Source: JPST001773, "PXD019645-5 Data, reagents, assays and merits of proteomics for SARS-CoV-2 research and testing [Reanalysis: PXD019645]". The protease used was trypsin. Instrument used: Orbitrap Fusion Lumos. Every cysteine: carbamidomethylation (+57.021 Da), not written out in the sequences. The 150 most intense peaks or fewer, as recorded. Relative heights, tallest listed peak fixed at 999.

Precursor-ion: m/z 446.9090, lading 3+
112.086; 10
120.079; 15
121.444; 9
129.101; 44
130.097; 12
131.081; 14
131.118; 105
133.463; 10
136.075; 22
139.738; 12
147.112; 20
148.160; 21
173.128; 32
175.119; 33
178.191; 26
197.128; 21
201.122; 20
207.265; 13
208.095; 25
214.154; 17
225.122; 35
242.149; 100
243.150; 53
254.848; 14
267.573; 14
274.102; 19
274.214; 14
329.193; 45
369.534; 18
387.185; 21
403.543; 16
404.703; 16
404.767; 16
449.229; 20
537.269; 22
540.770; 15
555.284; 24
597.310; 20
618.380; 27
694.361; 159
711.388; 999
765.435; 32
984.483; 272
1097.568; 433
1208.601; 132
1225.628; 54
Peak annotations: 112.086 immonium R-NH3 | 173.128 int(LS-CO) | 175.119 y1 | 201.122 int(LS) | 214.154 a2 | 225.122 b2-NH3 | 242.149 b2 | 274.102 int(SAD) | 329.193 y3 | 387.185 int(LSAD) | 404.703 y7-H2O(2+) | 449.229 y8(2+) | 540.770 y10-NH3(2+) | 597.310 y5-NH3 | 694.361 y6-NH3 | 711.388 y6 | 984.483 y9 | 1097.568 y10 | 1208.601 y11-NH3 | 1225.628 y11
Best match: LQLSADPERPGR
ID confidence: 0.99
Modified residues: none
Elemental formula: C56H95N19O19
Calculated mass: 1337.7052 Da
Precursor error: +0.0 ppm
Share of listed intensity explained: 80%
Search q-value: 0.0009
Observed mass: 1337.705 Da
Order not shown by the fragments: A5-D6, P7-R9, P10-G11